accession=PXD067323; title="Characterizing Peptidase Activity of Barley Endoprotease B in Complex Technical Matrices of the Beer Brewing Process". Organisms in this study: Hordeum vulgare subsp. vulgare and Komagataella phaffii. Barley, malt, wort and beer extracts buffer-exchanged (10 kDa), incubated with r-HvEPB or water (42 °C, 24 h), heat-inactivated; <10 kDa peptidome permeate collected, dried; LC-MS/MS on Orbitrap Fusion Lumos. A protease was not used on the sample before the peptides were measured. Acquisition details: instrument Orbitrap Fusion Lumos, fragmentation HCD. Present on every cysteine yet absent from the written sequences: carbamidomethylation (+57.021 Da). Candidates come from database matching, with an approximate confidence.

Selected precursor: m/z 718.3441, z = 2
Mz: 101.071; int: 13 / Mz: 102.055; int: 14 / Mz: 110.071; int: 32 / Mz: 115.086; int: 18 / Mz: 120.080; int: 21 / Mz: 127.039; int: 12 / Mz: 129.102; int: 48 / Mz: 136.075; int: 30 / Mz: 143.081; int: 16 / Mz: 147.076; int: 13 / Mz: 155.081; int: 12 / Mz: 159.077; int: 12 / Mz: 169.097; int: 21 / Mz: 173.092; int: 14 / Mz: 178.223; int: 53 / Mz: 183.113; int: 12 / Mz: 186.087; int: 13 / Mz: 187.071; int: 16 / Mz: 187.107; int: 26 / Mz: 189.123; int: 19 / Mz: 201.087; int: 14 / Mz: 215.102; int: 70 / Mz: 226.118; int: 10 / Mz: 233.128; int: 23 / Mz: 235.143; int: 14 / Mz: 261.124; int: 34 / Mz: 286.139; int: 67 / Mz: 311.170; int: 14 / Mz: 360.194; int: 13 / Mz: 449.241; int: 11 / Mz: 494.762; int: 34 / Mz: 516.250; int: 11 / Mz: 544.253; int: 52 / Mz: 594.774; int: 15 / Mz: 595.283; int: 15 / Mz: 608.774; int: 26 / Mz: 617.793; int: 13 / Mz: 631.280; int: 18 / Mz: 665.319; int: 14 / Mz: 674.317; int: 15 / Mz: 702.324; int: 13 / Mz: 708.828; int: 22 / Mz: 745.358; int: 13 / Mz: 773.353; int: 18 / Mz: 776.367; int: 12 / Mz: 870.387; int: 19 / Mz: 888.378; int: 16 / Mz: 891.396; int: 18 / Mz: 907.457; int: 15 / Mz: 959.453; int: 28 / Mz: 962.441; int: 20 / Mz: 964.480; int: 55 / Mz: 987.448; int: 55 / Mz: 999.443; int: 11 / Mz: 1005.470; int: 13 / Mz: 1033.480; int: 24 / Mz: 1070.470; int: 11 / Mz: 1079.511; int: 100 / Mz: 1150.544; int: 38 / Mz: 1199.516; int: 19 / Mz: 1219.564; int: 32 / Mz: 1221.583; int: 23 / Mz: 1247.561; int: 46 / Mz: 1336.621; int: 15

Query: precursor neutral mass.
1434.674 Da, calculated as (m/z − 1.00728) × 2.

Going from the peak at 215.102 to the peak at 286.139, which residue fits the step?
With a residue mass of 71.037, alanine (A) matches the gap of 71.037.

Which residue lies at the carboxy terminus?
Alanine, symbol A.

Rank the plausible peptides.
VDAADGSGRSAPYVA
Certainty: almost certain, 99%
Other contenders: none found

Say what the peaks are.
136.075: imm(Y)
187.107: a2
189.123: y2
215.102: b2
286.139: b3
360.194: int. PYV
449.241: y4
907.457: y9
959.453: a11
964.480: y10
987.448: b11
1079.511: y11
1150.544: y12
1219.564: a13
1221.583: y13
1247.561: b13
1336.621: y14

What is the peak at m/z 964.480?
The peak at m/z 964.480 is y10: the last 10 residues (GSGRSAPYVA), charge 1+.

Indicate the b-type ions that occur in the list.
b2, b3, b11 and b13.

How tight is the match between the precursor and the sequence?
m/z calculated: 718.3442. Resulting error: -0.2 ppm.